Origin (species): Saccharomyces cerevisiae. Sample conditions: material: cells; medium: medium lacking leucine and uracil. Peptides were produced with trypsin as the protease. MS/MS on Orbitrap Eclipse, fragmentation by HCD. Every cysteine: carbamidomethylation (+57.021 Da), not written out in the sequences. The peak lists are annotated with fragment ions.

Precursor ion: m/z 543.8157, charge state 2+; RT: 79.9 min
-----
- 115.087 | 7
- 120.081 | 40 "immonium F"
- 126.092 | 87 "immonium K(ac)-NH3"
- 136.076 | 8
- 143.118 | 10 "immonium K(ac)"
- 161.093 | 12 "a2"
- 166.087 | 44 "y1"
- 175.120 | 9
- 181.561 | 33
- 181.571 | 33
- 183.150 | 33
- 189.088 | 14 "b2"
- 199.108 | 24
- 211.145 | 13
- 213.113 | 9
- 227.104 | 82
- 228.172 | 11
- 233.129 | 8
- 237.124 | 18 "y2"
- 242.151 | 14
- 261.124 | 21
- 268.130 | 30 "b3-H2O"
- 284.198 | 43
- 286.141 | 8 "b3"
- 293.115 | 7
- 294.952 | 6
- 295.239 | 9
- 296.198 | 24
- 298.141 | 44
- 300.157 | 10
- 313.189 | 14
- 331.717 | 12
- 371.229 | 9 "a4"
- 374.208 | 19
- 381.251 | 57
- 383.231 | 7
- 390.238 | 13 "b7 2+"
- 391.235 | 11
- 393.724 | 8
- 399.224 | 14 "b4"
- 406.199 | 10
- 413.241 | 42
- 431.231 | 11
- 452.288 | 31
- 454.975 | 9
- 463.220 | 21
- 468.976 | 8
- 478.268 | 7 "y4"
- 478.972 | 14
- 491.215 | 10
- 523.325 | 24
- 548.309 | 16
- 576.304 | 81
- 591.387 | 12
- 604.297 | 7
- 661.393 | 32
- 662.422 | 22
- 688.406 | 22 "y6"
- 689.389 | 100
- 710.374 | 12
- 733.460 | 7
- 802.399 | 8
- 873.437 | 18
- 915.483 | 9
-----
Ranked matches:
  TSPIPIK(+42.01)AAF [confident, 99%]
Modified residues: acetylation on K7
Molecular formula: C52H83N11O14
Calculated monoisotopic mass: 1085.6121 Da
Intensity explained: 23%
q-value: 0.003
Protein match: Methylthioribose-1-phosphate isomerase (MRI1, Q06489)
Position in protein: 267-276
Observed mass: 1085.617 Da
Termini: one end was not made by the enzyme
Order not shown by the fragments: T1-S2, P5-I6